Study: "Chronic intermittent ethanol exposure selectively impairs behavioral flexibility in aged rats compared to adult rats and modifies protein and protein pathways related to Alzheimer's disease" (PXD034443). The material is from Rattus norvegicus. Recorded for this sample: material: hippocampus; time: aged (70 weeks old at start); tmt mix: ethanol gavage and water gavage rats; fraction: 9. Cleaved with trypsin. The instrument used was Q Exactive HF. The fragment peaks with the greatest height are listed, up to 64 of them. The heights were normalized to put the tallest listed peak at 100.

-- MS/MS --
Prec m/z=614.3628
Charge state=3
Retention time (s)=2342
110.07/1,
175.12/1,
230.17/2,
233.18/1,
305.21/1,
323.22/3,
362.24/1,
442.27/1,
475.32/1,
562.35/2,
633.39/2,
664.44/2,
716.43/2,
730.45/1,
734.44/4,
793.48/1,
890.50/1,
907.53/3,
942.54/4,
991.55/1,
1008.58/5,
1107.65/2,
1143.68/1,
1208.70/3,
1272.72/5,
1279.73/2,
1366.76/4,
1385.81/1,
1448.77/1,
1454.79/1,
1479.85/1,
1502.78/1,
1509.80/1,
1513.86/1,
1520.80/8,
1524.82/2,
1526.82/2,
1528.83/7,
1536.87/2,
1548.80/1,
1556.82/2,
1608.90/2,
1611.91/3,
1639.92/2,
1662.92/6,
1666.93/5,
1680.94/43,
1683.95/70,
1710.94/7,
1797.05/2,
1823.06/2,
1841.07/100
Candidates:
1. (+304.21)-GLSATVTGGQ(+0.98)K(+304.21)GR, fairly high, 90%
Calculated mass: 1840.0664 Da; Precursor mass error: +0.1 ppm; Bonds covered: 10 of 12; Measured neutral mass: 1840.067 Da; Residues whose order the peaks leave open: K11-G12
Fragment ions: prec (1841.07), y7 (1008.58), y11 (1366.76), b5 (734.44), y6 (907.53), y9 (1208.70), y3 (664.44), y8 (1107.65), b4 (633.39), y10 (1279.73), b5-H2O (716.43), b3 (562.35), y7-NH3 (991.55), y1 (175.12), y12 (1479.85), b2 (475.32), y6-NH3 (890.50), whole tag (305.21), y4 (793.48), b1 (362.24)